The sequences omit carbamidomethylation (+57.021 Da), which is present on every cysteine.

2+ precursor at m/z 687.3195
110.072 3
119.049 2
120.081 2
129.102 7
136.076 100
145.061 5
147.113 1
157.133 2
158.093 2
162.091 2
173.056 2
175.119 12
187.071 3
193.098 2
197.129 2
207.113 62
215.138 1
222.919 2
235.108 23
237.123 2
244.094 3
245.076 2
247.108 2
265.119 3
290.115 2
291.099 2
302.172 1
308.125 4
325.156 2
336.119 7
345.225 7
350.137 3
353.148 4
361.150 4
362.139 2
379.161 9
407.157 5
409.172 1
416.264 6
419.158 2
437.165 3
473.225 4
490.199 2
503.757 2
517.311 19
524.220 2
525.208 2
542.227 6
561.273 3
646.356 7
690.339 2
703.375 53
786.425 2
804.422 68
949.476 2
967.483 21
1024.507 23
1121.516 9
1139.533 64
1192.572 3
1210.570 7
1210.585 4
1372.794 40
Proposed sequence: YAN[Deamidated]GYTGETAGIR (99%)
PTMs: deamidation on N3 | Precursor mass error: -1.1 ppm | Matched intensity: 81% | Bond coverage: 11 of 12 | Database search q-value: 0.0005 | Source protein: 7alpha-cephem-methoxylase P8 chain (BJF96_g292, A0A2J8F8M8) | Position in protein: 198-210 | Observed mass: 1372.624 Da
Annotation: 175.119 = y1 | 345.225 = y3 | 416.264 = y4 | 517.311 = y5 | 646.356 = y6 | 703.375 = y7 | 804.422 = y8 | 967.483 = y9 | 1024.507 = y10 | 1139.533 = y11 | 1210.570 = y12 | 235.108 = b2 | 350.137 = b3 | 407.157 = b4 | 158.093 = y1-NH3 | 949.476 = y9-H2O | 503.757 = y10-H2O 2+ | 1121.516 = y11-H2O | 207.113 = a2 | 379.161 = a4 | 145.061 = int N[Deamidated]G-CO | 173.056 = int N[Deamidated]G | 187.071 = int AN[Deamidated] | 237.123 = int YT-CO | 244.094 = int AN[Deamidated]G | 247.108 = int YT-H2O | 265.119 = int YT | 336.119 = int N[Deamidated]GY | 437.165 = int N[Deamidated]GYT | 136.076 = immonium Y

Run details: Taxonomy: Verticillium dahliae JR2. Protein digestion was performed with trypsin. The data come from Q Exactive HF. Multiply charged fragments may be listed at their singly charged m/z, since the data were charge-deconvoluted.